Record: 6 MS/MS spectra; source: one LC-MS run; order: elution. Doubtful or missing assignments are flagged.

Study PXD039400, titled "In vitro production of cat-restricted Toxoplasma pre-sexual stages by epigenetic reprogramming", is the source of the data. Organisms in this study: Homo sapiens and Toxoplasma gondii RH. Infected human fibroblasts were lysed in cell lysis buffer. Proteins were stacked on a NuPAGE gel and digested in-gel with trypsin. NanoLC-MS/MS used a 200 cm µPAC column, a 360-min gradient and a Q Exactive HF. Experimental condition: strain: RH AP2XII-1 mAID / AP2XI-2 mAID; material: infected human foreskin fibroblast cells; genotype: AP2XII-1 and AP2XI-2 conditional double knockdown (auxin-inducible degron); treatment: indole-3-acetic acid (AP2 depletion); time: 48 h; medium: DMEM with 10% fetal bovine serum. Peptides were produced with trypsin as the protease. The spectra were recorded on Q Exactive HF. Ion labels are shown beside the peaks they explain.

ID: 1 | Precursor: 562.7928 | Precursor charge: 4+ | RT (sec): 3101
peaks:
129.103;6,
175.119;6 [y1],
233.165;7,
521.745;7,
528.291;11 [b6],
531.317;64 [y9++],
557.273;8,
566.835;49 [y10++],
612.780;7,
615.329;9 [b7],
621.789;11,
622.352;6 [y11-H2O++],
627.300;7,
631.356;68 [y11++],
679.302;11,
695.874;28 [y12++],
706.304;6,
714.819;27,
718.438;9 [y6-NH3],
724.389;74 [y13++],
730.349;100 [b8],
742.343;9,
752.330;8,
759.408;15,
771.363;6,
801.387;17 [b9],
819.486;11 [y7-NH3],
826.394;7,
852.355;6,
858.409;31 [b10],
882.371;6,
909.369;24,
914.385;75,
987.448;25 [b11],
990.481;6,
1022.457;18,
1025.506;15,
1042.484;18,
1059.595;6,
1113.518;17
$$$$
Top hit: RGVTGGSDAGEEAPQTPRPPLR
Conf.: 90%

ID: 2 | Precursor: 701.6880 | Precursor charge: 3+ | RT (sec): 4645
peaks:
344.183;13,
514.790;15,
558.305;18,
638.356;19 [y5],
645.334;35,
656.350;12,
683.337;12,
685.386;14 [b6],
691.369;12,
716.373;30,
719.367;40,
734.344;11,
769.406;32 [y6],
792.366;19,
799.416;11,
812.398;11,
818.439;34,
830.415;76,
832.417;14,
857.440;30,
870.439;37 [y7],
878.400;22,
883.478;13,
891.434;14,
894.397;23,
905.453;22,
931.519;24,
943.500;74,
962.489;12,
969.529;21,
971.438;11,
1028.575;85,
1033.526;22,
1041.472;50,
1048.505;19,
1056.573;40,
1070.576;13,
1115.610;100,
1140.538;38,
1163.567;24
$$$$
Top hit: VKKDDVTFDGQTMTLYNK
Conf.: 60%
Not ruled out: something else 40%
Looks chimeric with: TELLLNASGAPTGR/2 at m/z 700.38, with b3 344.18, y7 645.33, y8 716.37, y9 830.42, y10 943.50, y11 1056.57

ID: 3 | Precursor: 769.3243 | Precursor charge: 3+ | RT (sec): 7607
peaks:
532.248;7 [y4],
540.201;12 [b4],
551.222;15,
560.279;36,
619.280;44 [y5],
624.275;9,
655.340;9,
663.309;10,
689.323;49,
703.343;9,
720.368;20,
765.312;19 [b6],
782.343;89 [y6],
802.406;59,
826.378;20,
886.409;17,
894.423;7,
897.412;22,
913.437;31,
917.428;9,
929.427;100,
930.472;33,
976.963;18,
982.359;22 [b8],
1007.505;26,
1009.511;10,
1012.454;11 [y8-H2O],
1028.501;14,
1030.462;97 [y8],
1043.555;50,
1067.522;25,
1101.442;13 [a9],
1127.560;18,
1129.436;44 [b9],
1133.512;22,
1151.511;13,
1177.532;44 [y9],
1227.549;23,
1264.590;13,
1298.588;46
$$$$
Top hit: C[+57.0215]NQHPQC[+57.0215]GFFTFYSNENR
Conf.: 99%
Looks chimeric with: SKVNQYPSC[+57.0215]SLLQLEGVNDR/3 at m/z 769.72, with y5 560.28, y6 689.32, b6 720.37, y7 802.41, y8 930.47, y9 1043.56, b10 1151.51

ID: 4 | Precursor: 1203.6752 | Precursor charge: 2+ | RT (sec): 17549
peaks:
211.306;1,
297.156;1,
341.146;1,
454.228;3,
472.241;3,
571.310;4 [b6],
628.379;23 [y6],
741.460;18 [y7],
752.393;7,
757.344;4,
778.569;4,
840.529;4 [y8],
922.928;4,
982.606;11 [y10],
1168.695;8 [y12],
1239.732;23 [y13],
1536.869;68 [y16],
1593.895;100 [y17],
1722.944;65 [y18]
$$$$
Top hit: LVSAAELEGPEAASVAAVLPSLVGR
Conf.: 90%

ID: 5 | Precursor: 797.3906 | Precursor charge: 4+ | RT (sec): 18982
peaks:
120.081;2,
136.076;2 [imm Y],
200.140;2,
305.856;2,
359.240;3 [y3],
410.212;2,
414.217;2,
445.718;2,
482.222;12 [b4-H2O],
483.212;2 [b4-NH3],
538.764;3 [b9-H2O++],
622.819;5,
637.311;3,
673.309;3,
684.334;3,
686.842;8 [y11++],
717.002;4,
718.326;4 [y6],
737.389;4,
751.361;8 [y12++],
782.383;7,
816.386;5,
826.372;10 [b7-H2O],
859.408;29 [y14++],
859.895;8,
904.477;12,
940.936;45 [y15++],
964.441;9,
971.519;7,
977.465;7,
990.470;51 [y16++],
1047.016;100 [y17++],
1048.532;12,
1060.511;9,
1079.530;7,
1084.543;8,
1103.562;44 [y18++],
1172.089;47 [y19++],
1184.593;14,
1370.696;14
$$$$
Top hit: QEIENMVHILVYSEEELRQQDEDLAR
Conf.: 90%

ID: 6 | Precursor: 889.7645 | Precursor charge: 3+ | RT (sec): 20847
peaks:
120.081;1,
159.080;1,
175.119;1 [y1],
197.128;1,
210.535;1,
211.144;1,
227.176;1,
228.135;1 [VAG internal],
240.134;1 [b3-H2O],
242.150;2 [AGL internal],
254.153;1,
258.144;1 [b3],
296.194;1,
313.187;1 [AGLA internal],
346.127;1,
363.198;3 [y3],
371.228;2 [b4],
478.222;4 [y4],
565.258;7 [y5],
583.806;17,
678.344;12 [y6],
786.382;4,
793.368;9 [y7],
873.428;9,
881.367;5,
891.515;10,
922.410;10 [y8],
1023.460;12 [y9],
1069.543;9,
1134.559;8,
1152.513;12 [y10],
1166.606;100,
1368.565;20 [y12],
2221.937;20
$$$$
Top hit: GSLLVAGLAVASEMSEETEDLSDSTR
Conf.: 90%